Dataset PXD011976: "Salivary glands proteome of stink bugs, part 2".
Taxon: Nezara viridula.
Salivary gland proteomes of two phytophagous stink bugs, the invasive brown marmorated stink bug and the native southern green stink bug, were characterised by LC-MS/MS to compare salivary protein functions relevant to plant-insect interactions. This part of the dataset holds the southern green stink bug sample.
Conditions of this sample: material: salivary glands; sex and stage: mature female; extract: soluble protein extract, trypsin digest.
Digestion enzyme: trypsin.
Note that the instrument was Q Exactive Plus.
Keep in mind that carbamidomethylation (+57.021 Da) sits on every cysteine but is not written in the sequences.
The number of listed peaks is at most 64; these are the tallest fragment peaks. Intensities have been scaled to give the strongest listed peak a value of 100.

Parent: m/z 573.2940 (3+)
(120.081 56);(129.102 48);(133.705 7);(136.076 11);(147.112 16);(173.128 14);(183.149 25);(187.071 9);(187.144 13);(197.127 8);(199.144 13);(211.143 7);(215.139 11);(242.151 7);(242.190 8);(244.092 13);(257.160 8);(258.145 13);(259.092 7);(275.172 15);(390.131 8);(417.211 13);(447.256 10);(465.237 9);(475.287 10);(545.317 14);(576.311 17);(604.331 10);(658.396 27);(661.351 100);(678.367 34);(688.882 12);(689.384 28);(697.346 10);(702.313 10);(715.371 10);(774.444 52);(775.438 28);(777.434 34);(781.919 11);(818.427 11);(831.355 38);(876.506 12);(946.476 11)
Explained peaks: [(147.112, "y1 +K"), (275.172, "y2 +Q"), (475.287, "y4 +SI"), (604.331, "y5 +E"), (661.351, "y6 +G"), (774.444, "y7 +L"), (199.144, "b2 +VV"), (702.313, "b6"), (831.355, "b7 +E"), (129.102, "y1-H2O"), (257.160, "y2-H2O"), (258.145, "y2-NH3"), (390.131, "int EME")]
ID: VVNEMEEILGESIQK (prob. 99%)
Formula: C73H124N18O27S
Calculated mass: 1716.8604 Da
Error: -0.1 ppm
Bonds covered: 9 of 14
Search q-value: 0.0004
From protein: HEAT repeat-containing protein 1 (NEZAVI_LOCUS5637, A0A9P0H440)
Protein positions: 2017-2031
Protein's organism: Nezara viridula
Observed mass: 1716.860 Da